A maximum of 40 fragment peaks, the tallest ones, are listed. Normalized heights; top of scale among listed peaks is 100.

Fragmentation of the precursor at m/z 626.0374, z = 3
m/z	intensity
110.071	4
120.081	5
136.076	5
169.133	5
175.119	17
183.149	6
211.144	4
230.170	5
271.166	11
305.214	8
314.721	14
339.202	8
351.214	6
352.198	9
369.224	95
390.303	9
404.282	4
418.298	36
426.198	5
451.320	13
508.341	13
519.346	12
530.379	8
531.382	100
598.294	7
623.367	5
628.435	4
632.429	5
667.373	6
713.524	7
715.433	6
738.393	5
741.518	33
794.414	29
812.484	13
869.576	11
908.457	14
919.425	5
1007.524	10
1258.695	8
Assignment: [TMTpro]-ILPIQVNPVNDPPR - confident
PTMs: a TMTpro tag on the N-terminus
Monoisotopic mass: 1875.0903 Da
Precursor mass error: +0.1 ppm
Matched intensity: 73%
Bond coverage: 10 of 13
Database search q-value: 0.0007
Source protein: Chondroitin sulfate proteoglycan 4 (Cspg4, Q8VHY0)
Taxon: Mus musculus
Precursor neutral mass: 1875.090 Da
Assigned peaks:
110.071	4	?
120.081	5	?
136.076	5	?
169.133	5	?
175.119	17	y1
183.149	6	internal-LP-CO
211.144	4	internal-LP
230.170	5	?
271.166	11	?
305.214	8	tag ion
314.721	14	?
339.202	8	internal-PIQ
351.214	6	y3-H2O
352.198	9	y3-NH3
369.224	95	y3
390.303	9	a1
404.282	4	?
418.298	36	b1
426.198	5	internal-PVND
451.320	13	?
508.341	13	?
519.346	12	?
530.379	8	?
531.382	100	b2
598.294	7	y5
623.367	5	?
628.435	4	b3
632.429	5	?
667.373	6	?
713.524	7	a4
715.433	6	?
738.393	5	?
741.518	33	b4
794.414	29	y7
812.484	13	?
869.576	11	b5
908.457	14	y8
919.425	5	?
1007.524	10	y9
1258.695	8	?

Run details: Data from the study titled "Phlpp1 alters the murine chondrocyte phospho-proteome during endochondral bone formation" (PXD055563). Sampled organism(s): Mus musculus. Peptides were generated by digestion with trypsin. MS instrument: Orbitrap Fusion Lumos.